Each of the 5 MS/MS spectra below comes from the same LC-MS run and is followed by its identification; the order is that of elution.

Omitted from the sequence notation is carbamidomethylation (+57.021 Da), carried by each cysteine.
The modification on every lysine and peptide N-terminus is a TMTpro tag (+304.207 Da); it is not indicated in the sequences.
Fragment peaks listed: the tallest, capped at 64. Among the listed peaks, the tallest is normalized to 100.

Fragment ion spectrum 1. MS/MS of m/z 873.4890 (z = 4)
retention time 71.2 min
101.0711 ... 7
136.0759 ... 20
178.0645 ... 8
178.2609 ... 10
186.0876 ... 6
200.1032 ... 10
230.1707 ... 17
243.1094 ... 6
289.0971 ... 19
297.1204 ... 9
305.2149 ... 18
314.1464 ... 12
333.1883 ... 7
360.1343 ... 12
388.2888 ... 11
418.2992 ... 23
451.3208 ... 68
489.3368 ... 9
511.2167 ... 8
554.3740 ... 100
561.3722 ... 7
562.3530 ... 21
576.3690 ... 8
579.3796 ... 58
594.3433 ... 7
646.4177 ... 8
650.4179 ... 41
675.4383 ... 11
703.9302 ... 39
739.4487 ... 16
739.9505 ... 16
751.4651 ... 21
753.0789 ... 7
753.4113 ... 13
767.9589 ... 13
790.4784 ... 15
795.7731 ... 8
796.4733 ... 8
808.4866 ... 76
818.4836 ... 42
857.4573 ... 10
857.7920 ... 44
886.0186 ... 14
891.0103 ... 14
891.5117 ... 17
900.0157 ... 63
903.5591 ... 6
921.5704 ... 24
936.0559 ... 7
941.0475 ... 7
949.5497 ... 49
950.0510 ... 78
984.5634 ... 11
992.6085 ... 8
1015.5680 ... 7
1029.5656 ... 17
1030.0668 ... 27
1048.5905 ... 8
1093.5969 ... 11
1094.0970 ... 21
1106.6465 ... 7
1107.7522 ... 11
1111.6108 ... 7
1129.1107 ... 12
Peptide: IASVKPSDAGTYVCQAQNALGTAQK [99%]
Modifications: only the fixed ones | Monoisotopic mass: 3489.9071 Da | Cleavages seen: 23 of 24 | Protein: Basement membrane-specific heparan sulfate proteoglycan core protein (Hspg2, Q05793) | Stretches of unproven order: P6-S7
Peak identities: 451.3208 -> y1 +K; 579.3796 -> y2 +Q; 650.4179 -> y3 +A; 751.4651 -> y4 +T; 808.4866 -> y5 +G; 921.5704 -> y6 +L; 992.6085 -> y7 +A; 1106.6465 -> y8 +N; 418.2992 -> b1 +I; 489.3368 -> b2 +A; 576.3690 -> b3 +S; 675.4383 -> b4 +V; 554.3740 -> b5 2+ +K; 646.4177 -> b7 2+ +PS; 703.9302 -> b8 2+ +D; 739.4487 -> b9 2+ +A; 767.9589 -> b10 2+ +G; 818.4836 -> b11 2+ +T; 900.0157 -> b12 2+ +Y; 949.5497 -> b13 2+ +V; 1029.5656 -> b14 2+ +C; 1093.5969 -> b15 2+ +Q; 1129.1107 -> b16 2+ +A; 561.3722 -> y2-H2O; 562.3530 -> y2-NH3; 790.4784 -> y5-H2O; 903.5591 -> y6-H2O; 891.0103 -> b12-H2O 2+; 186.0876 -> internal NA; 200.1032 -> internal QA; 243.1094 -> internal QN; 289.0971 -> internal CQ; 314.1464 -> internal AQN; 360.1343 -> internal CQA; 101.0711 -> imm(Q); 136.0759 -> imm(Y); 305.2149 -> tag ion; 739.9505 -> b9 2+ 13C; 891.5117 -> b12-H2O 2+ 13C; 950.0510 -> b13 2+ 13C; 1030.0668 -> b14 2+ 13C; 1094.0970 -> b15 2+ 13C

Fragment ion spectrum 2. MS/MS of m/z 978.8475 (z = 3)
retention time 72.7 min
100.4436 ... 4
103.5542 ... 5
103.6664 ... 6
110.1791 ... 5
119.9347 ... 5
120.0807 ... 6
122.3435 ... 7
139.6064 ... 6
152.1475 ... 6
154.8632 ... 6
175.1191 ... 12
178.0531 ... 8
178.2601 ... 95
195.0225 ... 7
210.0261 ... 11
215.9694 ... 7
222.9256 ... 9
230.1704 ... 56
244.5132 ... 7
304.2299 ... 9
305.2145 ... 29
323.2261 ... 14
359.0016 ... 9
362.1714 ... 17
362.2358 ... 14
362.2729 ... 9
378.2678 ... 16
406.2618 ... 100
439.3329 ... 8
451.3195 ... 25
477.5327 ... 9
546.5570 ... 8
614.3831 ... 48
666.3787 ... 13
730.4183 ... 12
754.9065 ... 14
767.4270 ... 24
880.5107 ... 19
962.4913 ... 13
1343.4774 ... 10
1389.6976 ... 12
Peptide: TPYTIMFGPDKCGEDYK [90%]
Modifications: only the fixed ones | Monoisotopic mass: 2933.5125 Da | Cleavages seen: 7 of 16 | Protein: Calnexin (Canx, P35564) | Stretches of unproven order: P2-Y3, F7-D15
Peak identities: 451.3195 -> y1 +K; 614.3831 -> y2 +Y; 962.4913 -> y11 2+; 406.2618 -> b1 +T; 666.3787 -> b3 +PY; 767.4270 -> b4 +T; 880.5107 -> b5 +I; 378.2678 -> a1; 362.1714 -> internal PYT; 120.0807 -> imm(F); 305.2145 -> tag ion

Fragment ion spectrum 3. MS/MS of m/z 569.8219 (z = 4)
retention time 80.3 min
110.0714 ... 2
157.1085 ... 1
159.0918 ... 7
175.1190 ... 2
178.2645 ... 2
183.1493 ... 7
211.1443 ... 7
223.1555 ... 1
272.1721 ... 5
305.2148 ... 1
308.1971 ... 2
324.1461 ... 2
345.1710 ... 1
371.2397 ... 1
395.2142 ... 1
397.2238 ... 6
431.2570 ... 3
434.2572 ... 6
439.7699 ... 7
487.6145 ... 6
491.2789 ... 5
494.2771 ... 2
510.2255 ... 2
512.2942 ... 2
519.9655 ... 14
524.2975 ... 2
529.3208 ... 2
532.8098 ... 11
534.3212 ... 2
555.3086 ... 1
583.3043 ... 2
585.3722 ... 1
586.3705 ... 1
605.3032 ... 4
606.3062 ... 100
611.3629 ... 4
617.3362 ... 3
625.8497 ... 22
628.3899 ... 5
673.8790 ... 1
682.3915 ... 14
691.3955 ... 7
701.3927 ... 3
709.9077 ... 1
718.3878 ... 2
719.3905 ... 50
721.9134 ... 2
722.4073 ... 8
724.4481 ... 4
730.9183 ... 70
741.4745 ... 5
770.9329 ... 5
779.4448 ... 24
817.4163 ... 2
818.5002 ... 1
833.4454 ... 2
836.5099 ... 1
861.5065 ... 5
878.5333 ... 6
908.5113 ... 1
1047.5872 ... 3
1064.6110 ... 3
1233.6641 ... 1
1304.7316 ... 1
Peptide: EGDLPPLWWHIVTRPR [99%]
Modifications: only the fixed ones | Monoisotopic mass: 2275.2550 Da | Cleavages seen: 14 of 15 | Protein: NADH dehydrogenase [ubiquinone] 1 beta subcomplex subunit 9 (Ndufb9, Q9CQJ8) | Stretches of unproven order: T13-R14
Peak identities: 175.1190 -> y1 +R; 272.1721 -> y2 +P; 529.3208 -> y4 +TR; 628.3899 -> y5 +V; 741.4745 -> y6 +I; 371.2397 -> y6 2+; 878.5333 -> y7 +H; 439.7699 -> y7 2+; 1064.6110 -> y8 +W; 532.8098 -> y8 2+; 625.8497 -> y9 2+ +W; 682.3915 -> y10 2+ +L; 730.9183 -> y11 2+ +P; 487.6145 -> y11 3+; 779.4448 -> y12 2+ +P; 519.9655 -> y12 3+; 434.2572 -> b1 +E; 491.2789 -> b2 +G; 606.3062 -> b3 +D; 719.3905 -> b4 +L; 701.3927 -> b15 3+; 157.1085 -> y1-H2O; 512.2942 -> y4-NH3; 611.3629 -> y5-NH3; 724.4481 -> y6-NH3; 861.5065 -> y7-NH3; 431.2570 -> y7-NH3 2+; 1047.5872 -> y8-NH3; 524.2975 -> y8-NH3 2+; 1233.6641 -> y9-NH3; 617.3362 -> y9-NH3 2+; 673.8790 -> y10-NH3 2+; 721.9134 -> y11-H2O 2+; 722.4073 -> y11-NH3 2+; 770.9329 -> y12-NH3 2+; 691.3955 -> a4; 183.1493 -> internal LP-CO; 211.1443 -> internal LP; 308.1971 -> internal LPP; 324.1461 -> internal WH; 397.2238 -> internal PLW; 494.2771 -> internal PPLW; 510.2255 -> internal WWH; 583.3043 -> internal PLWW; 817.4163 -> internal PPLWWH; 833.4454 -> internal PLWWHI; 110.0714 -> imm(H); 159.0918 -> imm(W); 305.2148 -> tag ion

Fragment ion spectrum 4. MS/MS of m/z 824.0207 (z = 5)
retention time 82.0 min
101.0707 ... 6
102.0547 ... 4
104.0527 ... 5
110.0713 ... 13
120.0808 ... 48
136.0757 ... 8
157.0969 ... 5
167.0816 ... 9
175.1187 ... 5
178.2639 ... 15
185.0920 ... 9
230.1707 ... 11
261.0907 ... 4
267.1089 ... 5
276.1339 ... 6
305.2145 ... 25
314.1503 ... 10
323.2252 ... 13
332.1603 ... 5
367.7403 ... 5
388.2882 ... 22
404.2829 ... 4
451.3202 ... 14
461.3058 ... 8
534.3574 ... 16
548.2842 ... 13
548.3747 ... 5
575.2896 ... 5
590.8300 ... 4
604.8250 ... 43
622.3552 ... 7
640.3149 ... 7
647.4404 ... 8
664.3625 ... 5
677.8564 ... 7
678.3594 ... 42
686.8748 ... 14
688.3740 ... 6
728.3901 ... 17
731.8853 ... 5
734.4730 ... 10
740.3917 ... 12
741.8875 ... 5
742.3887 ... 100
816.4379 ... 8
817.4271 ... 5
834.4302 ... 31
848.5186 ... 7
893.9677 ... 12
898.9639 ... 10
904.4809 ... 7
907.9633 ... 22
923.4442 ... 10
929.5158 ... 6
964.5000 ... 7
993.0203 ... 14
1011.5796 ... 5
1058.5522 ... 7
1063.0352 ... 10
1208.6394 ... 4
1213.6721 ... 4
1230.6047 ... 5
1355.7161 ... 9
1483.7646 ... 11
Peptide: FRCPETLFQPSFIGMESAGIHETTYNSIM(+15.99)K [85%]
Modifications: oxidation on M29 | Monoisotopic mass: 4115.0452 Da | Cleavages seen: 11 of 29 | Stretches of unproven order: F1-T6, P10-S11, E16-G19, I20-M29
Peak identities: 451.3202 -> y1 +K; 548.2842 -> b6 2+; 1208.6394 -> b7 +L; 604.8250 -> b7 2+; 1355.7161 -> b8 +F; 678.3594 -> b8 2+; 1483.7646 -> b9 +Q; 742.3887 -> b9 2+; 834.4302 -> b11 2+ +PS; 907.9633 -> b12 2+ +F; 964.5000 -> b13 2+ +I; 993.0203 -> b14 2+ +G; 1058.5522 -> b15 2+ +M; 1230.6047 -> b19 2+; 534.3574 -> y2-CH4SO; 647.4404 -> y3-CH4SO; 734.4730 -> y4-CH4SO; 848.5186 -> y5-CH4SO; 1011.5796 -> y6-CH4SO; 1213.6721 -> y8-CH4SO; 898.9639 -> b12-H2O 2+; 157.0969 -> internal PS-CO; 167.0816 -> internal PS-H2O; 185.0920 -> internal PS; 261.0907 -> internal ME; 267.1089 -> internal HE; 276.1339 -> internal FQ; 314.1503 -> internal PSF-H2O; 332.1603 -> internal PSF; 101.0707 -> imm(Q); 102.0547 -> imm(E); 104.0527 -> imm(M); 110.0713 -> imm(H); 120.0808 -> imm(F); 136.0757 -> imm(Y); 305.2145 -> tag ion

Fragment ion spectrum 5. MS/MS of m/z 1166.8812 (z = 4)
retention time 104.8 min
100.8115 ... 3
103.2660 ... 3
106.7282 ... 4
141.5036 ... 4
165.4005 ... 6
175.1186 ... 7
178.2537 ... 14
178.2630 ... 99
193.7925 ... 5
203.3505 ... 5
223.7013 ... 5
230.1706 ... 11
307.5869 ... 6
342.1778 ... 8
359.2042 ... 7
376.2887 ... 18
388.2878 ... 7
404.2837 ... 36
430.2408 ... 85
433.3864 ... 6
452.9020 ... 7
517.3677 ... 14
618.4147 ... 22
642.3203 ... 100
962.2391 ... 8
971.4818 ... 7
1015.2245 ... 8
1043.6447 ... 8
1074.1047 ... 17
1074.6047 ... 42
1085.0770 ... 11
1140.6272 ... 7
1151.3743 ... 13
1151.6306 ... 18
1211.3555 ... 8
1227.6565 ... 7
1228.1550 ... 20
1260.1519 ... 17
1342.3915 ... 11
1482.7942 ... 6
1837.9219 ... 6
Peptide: VLTPTQVM(+15.99)NRPSSISWDGLDPGKLYTLVLTDPDAPSR [90%]
Modifications: oxidation on M8 | Monoisotopic mass: 4663.4817 Da | Cleavages seen: 10 of 36 | Protein: Phosphatidylethanolamine-binding protein 1 (Pebp1, P70296) | Stretches of unproven order: P4-V7, M8-D20, P21-V28, L29-D31, P32-D33, P35-S36
Peak identities: 175.1186 -> y1 +R; 359.2042 -> y3 +PS; 430.2408 -> y4 +A; 642.3203 -> y6 +PD; 971.4818 -> y9 +LTD; 1074.1047 -> y17 2+; 404.2837 -> b1 +V; 517.3677 -> b2 +L; 618.4147 -> b3 +T; 1043.6447 -> b7; 342.1778 -> y3-NH3; 376.2887 -> a1; 1074.6047 -> y17 2+ 13C

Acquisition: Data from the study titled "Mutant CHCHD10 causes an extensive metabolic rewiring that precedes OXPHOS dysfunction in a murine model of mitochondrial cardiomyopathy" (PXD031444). organism=Mus musculus. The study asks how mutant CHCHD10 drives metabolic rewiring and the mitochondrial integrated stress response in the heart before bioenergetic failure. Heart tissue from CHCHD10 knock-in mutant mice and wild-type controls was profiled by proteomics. The sample: material: heart. Cleavage enzyme: trypsin. Fragmentation was carried out by HCD, with Orbitrap Fusion Lumos as the instrument.